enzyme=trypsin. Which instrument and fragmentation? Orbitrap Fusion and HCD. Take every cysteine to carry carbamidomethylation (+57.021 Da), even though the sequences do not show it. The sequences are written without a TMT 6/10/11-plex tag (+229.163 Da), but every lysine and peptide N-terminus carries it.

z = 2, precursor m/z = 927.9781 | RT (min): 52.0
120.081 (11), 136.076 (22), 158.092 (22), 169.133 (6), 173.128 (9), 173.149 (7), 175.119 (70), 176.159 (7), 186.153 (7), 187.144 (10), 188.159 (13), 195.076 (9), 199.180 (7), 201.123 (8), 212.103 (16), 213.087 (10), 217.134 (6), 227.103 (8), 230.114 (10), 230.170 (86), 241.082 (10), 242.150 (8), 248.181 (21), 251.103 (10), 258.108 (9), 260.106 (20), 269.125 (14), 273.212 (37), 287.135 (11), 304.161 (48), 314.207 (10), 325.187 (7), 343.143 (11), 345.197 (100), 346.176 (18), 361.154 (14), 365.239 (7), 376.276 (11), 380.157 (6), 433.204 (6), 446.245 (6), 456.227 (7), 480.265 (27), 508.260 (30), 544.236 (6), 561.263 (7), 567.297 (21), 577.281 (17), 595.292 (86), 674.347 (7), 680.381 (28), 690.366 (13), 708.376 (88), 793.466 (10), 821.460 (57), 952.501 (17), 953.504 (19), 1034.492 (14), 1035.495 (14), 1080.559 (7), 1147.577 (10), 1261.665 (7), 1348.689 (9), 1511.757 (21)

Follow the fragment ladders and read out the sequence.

The precursor m/z of 927.9781 at charge 2+ translates to a neutral mass of 1853.942 Da.

Series: y; read from: C-terminus; start: water plus a proton (19.018):
y1 175.119: +156.101 = R
y2 304.161: +129.042 = E
y3 433.204: +129.043 = E
y4 561.263: +128.059 = Q
y5 674.347: +113.084 = L/I
y(n) 1034.492: +360.145 = a stretch of undetermined residues
y(n) 1147.577: +113.085 = L/I
Last y ion to whole peptide (MH+): 707.37 = a stretch of undetermined residues

b series read N-terminus first; origin at a proton (1.007):
b1 345.197: +344.190 = D with the terminal +229.16
b2 508.260: +163.063 = Y
b3 595.292: +87.032 = S
b4 708.376: +113.084 = L/I
b5 821.460: +113.084 = L/I
b6 952.501: +131.041 = M
b7 1080.559: +128.058 = Q

From b 1080.559, y 674.347 and the neutral mass: 101.05 = T

The peptide assignment is DYSLIMQTLQEER, for which the calculated mass is 1853.940 Da. The mass differences alone cannot distinguish L from I.

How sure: 99%
Assignments:
- 345.197: b1
- 708.376: b4
- 595.292: b3
- 230.170: intact tag
- 175.119: y1
- 821.460: b5
- 304.161: y2
- 508.260: b2
- 680.381: a4
- 480.265: a2
- 136.076: immonium Y
- 158.092: y1-17
- 567.297: a3
- 260.106: internal MQ
- 953.504: b6 M+1
- 952.501: b6
- 577.281: b3-18
- 212.103: internal QT-18
- 1035.495: y8 M+1
- 361.154: internal MQT
- 1034.492: y8
- 690.366: b4-18
- 343.143: internal MQT-18
- 287.135: y2-17
- 251.103: internal YS
- 230.114: internal QT
- 1147.577: y9
- 314.207: internal SLI
- 793.466: a5
- 258.108: internal QE
- 173.128: internal SL-28
- 242.150: internal LQ
- 201.123: internal SL
- 1080.559: b7
- 674.347: y5
- 561.263: y4
- 433.204: y3
- 544.236: y4-17